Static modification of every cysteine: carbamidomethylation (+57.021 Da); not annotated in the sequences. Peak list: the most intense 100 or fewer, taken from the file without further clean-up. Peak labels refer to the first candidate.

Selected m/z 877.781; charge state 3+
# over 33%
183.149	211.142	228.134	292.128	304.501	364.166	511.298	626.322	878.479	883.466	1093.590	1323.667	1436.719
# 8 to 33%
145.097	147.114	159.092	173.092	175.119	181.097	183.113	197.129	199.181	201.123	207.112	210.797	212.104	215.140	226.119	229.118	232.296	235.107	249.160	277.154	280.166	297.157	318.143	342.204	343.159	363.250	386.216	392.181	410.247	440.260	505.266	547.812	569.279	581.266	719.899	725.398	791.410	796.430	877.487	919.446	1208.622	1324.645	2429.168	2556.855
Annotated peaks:
147.11 → y1 +K
440.26 → y4 +HVG
511.30 → y5 +A
626.32 → y6 +D
725.40 → y7 +V
796.43 → y8 +A
883.47 → y9 +S
1093.59 → y11 +PL
1208.62 → y12 +D
1323.67 → y13 +D
1436.72 → y14 +L
173.09 → b2 +AT
919.45 → b8
318.14 → b3-18
145.10 → a2
342.20 → int LDI
343.16 → int NLD
392.18 → int DIY
505.27 → int LDIY
Candidate sequences:
1. ATYQNLDIYLLDDPLSAVDAHVGK (prob. 99%)
Mods: none; Matched intensity: 40%; Bond coverage: 13 of 23; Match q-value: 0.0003; Protein match: ATP-binding cassette sub-family C member 2 (ABCC2, Q92887); Position in protein: 774-797; Observed mass: 2630.321 Da; Residues the ladder does not order: A1-T2, Y3-I8, Y9-L10, P14-L15, H21-G23

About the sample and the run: Source organism: Homo sapiens. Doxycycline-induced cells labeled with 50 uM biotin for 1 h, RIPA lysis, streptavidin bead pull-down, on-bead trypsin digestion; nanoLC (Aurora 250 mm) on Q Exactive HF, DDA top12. The sample: material: cells; extract: streptavidin pull-down of biotinylated proteins. The proteins were cleaved with trypsin. Which instrument? Q Exactive HF. Fragment peaks have been charge-reduced to 1+ wherever their charge could be determined.